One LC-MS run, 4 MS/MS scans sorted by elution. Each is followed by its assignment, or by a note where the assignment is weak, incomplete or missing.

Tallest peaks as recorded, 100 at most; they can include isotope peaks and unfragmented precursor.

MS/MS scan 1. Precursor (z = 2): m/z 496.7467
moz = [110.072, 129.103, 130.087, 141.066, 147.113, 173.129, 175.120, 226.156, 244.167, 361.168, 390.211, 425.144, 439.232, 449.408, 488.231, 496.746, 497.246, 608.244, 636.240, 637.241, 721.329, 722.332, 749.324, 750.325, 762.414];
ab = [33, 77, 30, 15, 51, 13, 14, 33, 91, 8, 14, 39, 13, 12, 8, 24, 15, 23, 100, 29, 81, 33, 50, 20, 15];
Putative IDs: {"DDH(cam)PNLPK": "uncertain, 50%", "(cam)-DDHPNLPK": "outside chance, 15%", "DD(cam)HPNLPK": "outside chance, 5%"}
The fragments leave the site open.
Peak labels, assuming the first: [(110.072, "Imm-H"), (129.103, "y1-H2O"), (130.087, "y1-NH3"), (147.113, "y1"), (226.156, "y2-H2O"), (244.167, "y2"), (425.144, "b3"), (439.232, "y7^2"), (488.231, "prec-NH3^2"), (496.746, "prec^2"), (497.246, "prec^2 M+1"), (608.244, "a5"), (636.240, "b5"), (637.241, "b5 M+1"), (721.329, "a6"), (722.332, "a6 M+1"), (749.324, "b6"), (750.325, "b6 M+1")]

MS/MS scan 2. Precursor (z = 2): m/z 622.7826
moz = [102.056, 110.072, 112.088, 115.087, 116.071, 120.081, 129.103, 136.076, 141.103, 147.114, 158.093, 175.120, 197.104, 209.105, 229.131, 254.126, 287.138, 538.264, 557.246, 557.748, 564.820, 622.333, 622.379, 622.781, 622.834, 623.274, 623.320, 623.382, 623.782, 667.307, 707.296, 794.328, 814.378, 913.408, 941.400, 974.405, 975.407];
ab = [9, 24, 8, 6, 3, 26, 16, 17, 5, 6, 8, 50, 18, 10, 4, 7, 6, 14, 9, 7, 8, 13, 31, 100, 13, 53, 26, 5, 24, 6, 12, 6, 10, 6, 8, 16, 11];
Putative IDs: {"(cam)-GRC(cam)FESFER": "favoured, 70%"}
Peak labels: [(102.056, "Imm-E"), (112.088, "Imm-R-NH3"), (120.081, "Imm-F"), (158.093, "y1-NH3"), (175.120, "y1"), (254.126, "b2-NH3"), (287.138, "y2-NH3"), (538.264, "y4"), (557.246, "y8-NH3^2"), (557.748, "y8-NH3^2 M+1"), (622.781, "prec^2"), (667.307, "y5"), (707.296, "b5"), (794.328, "b6"), (814.378, "y6"), (913.408, "a7"), (941.400, "b7"), (974.405, "y7"), (975.407, "y7 M+1")]

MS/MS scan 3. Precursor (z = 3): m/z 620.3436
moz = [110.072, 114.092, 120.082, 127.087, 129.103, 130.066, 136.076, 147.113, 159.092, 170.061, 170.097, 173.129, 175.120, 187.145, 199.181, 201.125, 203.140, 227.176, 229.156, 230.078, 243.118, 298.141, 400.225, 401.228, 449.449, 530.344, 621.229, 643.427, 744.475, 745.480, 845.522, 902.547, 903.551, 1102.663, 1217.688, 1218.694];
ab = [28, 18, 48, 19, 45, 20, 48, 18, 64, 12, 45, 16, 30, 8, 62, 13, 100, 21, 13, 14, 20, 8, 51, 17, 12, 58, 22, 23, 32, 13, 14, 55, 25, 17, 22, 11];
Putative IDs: {"LLDNWDSLGTTLGK(cam)LR": "favoured, 70%"}
Peak labels: [(159.092, "Imm-W"), (173.129, "int(SL-CO)"), (175.120, "y1"), (199.181, "a2"), (201.125, "int(SL)"), (227.176, "b2"), (230.078, "int(DN)"), (530.344, "y4"), (643.427, "y5"), (744.475, "y6"), (745.480, "y6 M+1"), (845.522, "y7"), (902.547, "y8"), (903.551, "y8 M+1"), (1102.663, "y10"), (1217.688, "y11"), (1218.694, "y11 M+1")]

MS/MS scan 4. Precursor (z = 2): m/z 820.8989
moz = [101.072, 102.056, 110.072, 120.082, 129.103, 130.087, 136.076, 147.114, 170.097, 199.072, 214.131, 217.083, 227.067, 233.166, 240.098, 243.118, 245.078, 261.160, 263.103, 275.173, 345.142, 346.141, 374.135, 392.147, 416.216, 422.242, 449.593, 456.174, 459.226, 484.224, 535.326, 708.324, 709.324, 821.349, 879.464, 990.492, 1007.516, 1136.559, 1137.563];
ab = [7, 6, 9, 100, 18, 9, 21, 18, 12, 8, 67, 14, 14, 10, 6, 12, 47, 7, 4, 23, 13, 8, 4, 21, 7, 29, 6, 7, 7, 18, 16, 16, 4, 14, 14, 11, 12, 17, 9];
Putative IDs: {"EDFLEQSEQLFGAK": "secure, 99%"}
Peak labels: [(101.072, "Imm-Q"), (102.056, "a1"), (120.082, "Imm-F"), (129.103, "y1-H2O"), (130.087, "y1-NH3"), (147.114, "y1"), (217.083, "a2"), (227.067, "b2-H2O"), (233.166, "int(FL-CO)"), (245.078, "b2"), (261.160, "int(FL)"), (263.103, "int(DF)"), (275.173, "y3"), (345.142, "int(EQS)"), (374.135, "b3-H2O"), (392.147, "b3"), (422.242, "y4"), (535.326, "y5"), (879.464, "y8"), (990.492, "y9-NH3"), (1007.516, "y9"), (1136.559, "y10"), (1137.563, "y10 M+1")]

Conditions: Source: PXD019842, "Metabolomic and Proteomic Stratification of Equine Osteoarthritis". Sample organism: Equus caballus. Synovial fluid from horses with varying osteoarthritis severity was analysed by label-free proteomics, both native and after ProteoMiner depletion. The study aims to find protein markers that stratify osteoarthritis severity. Sample details: material: synovial fluid; extract: ProteoMiner depleted. Proteins were cut into peptides with trypsin. Instrument used: Q Exactive.